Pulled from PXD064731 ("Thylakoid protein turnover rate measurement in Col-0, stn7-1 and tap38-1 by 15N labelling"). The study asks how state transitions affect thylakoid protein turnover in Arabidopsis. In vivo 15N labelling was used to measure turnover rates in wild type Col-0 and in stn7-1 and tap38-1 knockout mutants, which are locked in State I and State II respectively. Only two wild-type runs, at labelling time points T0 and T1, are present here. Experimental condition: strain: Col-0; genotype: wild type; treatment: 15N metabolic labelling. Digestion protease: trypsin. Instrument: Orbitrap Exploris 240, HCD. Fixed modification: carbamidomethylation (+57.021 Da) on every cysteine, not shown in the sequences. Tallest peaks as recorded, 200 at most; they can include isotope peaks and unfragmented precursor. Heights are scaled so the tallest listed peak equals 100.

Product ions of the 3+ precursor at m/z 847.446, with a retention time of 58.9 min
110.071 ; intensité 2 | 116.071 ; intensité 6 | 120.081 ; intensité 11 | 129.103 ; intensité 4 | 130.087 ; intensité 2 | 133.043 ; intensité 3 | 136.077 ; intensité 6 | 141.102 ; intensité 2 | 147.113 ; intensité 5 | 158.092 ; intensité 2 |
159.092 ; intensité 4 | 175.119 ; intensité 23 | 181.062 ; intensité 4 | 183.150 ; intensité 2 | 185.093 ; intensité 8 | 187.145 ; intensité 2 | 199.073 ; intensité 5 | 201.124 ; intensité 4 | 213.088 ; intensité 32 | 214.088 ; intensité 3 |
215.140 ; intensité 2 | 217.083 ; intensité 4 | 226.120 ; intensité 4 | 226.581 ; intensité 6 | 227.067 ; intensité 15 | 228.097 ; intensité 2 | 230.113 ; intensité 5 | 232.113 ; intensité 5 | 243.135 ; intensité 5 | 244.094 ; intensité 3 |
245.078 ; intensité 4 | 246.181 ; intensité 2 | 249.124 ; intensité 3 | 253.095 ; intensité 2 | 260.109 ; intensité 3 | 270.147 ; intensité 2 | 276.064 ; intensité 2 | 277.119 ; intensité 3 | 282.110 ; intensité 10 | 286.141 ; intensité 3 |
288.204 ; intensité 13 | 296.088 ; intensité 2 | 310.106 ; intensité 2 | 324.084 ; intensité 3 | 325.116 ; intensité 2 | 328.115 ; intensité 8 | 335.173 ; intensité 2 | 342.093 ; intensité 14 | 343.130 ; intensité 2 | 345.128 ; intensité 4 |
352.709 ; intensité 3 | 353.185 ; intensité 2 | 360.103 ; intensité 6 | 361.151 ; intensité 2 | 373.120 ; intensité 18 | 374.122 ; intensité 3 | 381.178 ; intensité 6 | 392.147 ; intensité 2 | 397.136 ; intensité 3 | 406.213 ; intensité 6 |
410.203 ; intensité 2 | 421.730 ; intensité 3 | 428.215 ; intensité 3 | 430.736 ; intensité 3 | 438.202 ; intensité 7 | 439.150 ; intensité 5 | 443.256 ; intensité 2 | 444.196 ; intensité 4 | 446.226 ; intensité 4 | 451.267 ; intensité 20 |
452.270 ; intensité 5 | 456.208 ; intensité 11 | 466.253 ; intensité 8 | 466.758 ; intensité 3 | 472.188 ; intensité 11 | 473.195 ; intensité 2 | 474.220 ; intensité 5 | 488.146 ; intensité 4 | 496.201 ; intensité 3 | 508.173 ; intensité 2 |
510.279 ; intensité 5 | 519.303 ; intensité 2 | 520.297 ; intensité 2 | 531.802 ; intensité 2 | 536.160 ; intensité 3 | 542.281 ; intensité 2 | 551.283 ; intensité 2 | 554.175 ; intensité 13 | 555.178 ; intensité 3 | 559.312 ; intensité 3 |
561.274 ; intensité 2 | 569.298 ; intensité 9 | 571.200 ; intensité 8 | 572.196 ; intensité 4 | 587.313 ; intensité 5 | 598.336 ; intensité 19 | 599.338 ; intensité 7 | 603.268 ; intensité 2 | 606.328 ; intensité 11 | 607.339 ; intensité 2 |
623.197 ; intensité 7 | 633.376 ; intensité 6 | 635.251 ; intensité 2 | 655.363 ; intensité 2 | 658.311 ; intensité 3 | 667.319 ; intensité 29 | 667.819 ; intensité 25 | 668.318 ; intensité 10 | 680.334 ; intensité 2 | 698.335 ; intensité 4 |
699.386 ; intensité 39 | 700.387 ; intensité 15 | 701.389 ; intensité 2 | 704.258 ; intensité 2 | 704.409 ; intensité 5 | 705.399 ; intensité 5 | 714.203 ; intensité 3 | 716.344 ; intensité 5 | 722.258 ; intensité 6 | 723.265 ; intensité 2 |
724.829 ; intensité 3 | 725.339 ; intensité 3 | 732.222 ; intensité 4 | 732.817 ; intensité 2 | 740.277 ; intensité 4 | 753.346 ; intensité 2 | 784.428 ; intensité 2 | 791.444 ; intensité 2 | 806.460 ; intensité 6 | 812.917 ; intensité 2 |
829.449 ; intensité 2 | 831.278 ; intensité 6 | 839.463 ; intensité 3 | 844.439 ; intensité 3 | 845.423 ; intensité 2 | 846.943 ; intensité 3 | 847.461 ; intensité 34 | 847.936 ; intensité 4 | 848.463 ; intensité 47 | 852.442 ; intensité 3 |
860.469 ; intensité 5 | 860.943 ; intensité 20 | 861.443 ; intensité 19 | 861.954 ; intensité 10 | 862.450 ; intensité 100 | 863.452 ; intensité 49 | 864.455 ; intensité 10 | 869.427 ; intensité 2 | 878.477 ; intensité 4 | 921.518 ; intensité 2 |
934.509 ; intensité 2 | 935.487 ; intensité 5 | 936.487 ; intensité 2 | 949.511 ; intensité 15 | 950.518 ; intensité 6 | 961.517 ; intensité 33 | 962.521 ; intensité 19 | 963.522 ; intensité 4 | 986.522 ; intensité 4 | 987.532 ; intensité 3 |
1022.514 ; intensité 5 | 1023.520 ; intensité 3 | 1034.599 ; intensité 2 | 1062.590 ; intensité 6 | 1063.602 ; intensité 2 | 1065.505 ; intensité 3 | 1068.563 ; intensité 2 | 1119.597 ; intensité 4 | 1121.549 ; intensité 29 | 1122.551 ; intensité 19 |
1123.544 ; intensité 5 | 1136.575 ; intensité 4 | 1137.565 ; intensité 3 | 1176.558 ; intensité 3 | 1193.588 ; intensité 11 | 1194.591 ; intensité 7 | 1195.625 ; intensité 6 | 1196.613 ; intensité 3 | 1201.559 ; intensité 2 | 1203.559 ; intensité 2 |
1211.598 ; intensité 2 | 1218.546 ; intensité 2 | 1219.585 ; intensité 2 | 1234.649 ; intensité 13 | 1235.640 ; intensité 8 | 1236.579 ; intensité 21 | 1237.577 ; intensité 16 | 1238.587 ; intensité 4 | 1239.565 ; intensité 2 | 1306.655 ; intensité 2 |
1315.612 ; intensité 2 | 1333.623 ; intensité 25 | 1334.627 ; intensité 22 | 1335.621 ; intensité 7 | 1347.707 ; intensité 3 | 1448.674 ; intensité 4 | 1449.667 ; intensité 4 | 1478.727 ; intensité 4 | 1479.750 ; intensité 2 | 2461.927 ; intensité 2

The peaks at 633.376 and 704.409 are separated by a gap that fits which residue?
The gap comes to 71.033. The residue that fits is alanine (A), residue mass 71.037.

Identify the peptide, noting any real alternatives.
1. RLYSIASSALGDLGNSETVSLCVK | 0.99

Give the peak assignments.
129.103 = y1-H2O; 130.087 = y1-NH3; 133.043 = C(cam) immonium; 136.077 = Y immonium; 147.113 = y1; 246.181 = y2; 352.709 = b6^2+; 406.213 = y3; 430.736 = b8-H2O^2+; 466.253 = b9-H2O^2+; 466.758 = b9-H2O^2+ isotope; 519.303 = y4; 520.297 = b4; 531.802 = b10^2+; 606.328 = y5; 633.376 = b5; 704.409 = b6; 705.399 = y6; 791.444 = b7; 806.460 = y7; 860.469 = b8-H2O; 878.477 = b8; 921.518 = a9; 935.487 = y8; 936.487 = y8 isotope; 949.511 = b9; 950.518 = b9 isotope; 1022.514 = y9; 1023.520 = y9 isotope; 1034.599 = a10; 1062.590 = b10; 1063.602 = b10 isotope; 1136.575 = y10; 1176.558 = y11-NH3; 1193.588 = y11; 1194.591 = y11 isotope; 1234.649 = b12; 1306.655 = y12; 1478.727 = y14

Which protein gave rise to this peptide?
Ferredoxin--NADP reductase, leaf isozyme 2, chloroplastic (LFNR2, Q8W493), residues 148 to 171; the same sequence is also encoded elsewhere (other genes: 2).